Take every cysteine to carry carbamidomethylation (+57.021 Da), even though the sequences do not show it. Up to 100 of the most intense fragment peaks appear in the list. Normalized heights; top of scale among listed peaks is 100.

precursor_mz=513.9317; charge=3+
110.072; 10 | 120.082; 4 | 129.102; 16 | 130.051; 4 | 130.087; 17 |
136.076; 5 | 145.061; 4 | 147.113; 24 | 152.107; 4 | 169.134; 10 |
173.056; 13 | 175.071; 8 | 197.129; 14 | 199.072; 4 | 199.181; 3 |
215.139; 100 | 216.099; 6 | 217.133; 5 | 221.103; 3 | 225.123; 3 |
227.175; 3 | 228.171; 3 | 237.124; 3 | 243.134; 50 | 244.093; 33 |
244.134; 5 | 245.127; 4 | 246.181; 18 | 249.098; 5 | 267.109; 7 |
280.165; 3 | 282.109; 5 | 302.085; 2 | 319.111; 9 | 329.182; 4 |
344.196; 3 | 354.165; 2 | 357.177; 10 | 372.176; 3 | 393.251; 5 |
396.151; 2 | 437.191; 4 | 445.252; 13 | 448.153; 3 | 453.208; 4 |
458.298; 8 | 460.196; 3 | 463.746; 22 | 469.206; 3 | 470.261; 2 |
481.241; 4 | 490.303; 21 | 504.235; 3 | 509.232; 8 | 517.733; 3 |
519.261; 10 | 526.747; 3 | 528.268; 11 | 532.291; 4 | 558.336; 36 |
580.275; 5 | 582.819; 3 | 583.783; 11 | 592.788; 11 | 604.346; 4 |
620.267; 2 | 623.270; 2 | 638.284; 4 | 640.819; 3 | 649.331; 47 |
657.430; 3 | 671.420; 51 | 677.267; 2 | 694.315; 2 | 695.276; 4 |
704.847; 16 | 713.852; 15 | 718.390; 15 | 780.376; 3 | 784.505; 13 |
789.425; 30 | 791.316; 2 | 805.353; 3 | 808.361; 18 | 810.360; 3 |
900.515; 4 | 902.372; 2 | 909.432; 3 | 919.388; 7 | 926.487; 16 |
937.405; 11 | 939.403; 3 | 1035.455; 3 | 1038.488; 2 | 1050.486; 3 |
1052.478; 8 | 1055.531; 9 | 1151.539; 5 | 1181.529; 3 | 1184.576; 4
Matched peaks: 110.072 imm. H | 120.082 imm. F | 129.102 y_1-H2O | 130.087 y_1-NH3 | 147.113 y_1 | 197.129 y_3^2 | 215.139 a_2 | 217.133 PF-CO internal | 225.123 b_2-H2O | 228.171 y_2-H2O | 243.134 b_2 | 245.127 PF internal | 246.181 y_2 | 249.098 EH-H2O internal | 267.109 EH internal | 344.196 PFV internal | 354.165 ELE-H2O internal | 372.176 ELE internal | 393.251 y_3 | 396.151 EEH internal | 437.191 HANN internal | 463.746 y_8^2 | 490.303 y_4 | 509.232 LEEH internal | 519.261 y_9-H2O^2 | 528.268 y_9^2 | 583.783 y_10-H2O^2 | 592.788 y_10^2 | 604.346 y_5 | 640.819 y_11-NH3^2 | 649.331 y_11^2 | 704.847 y_12-H2O^2 | 713.852 y_12^2 | 718.390 y_6 | 789.425 y_7 | 926.487 y_8 | 1050.486 b_9 | 1055.531 y_9 | 1184.576 y_10
Peptide: LELEEHANNPFVK - 99%
Formula: C69H106N18O22; Calculated mass: 1538.7729 Da; Explained intensity: 58%; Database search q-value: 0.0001; Taxon: Helicobacter pylori; Order not fixed by the main ion series: none

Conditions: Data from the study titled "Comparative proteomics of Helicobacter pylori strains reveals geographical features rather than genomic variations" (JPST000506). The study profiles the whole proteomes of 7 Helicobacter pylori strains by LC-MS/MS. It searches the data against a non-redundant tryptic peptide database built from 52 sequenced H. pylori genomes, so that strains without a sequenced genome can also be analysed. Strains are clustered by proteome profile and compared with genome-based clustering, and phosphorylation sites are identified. Sample details: organism: Helicobacter pylori. The protease here was trypsin.